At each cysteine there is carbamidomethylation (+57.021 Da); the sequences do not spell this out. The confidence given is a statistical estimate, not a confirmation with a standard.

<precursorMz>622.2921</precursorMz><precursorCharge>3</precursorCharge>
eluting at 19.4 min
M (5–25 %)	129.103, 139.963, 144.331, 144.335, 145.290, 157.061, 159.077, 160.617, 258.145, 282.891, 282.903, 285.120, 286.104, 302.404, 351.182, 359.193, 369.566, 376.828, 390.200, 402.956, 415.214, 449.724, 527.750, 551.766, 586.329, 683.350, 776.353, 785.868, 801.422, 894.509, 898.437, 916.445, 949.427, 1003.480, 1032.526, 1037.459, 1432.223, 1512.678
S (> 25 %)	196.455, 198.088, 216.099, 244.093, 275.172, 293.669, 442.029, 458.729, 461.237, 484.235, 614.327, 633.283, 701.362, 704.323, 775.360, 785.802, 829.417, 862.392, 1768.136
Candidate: SSRPSVSQSSSAAGDADQK
Probability correct: 99%
Chemical formula: C72H121N25O33; Calculated monoisotopic mass: 1863.8559 Da; Error: -0.7 ppm; Share of listed intensity explained: 62%; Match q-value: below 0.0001; Observed mass: 1863.854 Da; Order not shown by the fragments: S1-V6, G14-D15, Q18-K19
Fragment ions:
ion	m/z
y1-H2O	129.103
b2-H2O	157.061
int SA	159.077
int SQ-H2O	198.088
int SQ	216.099
int DQ	244.093
y2-NH3	258.145
y2	275.172
b7(2+)	351.182
y3	390.200
b8(2+)	415.214
b9-H2O(2+)	449.724
b9(2+)	458.729
y4	461.237
a6	586.329
b6	614.327
y6	633.283
b7-H2O	683.350
b7	701.362
y7	704.323
y8	775.360
a8	801.422
b8	829.417
y9	862.392
b9-H2O	898.437
b9	916.445
y10	949.427
b10	1003.480

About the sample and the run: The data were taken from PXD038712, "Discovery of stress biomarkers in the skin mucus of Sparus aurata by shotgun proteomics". The sample is from Sparus aurata. Sample details: material: skin mucus; treatment: hypoxia. The peptides come from proteins digested with trypsin. Which instrument? Q Exactive.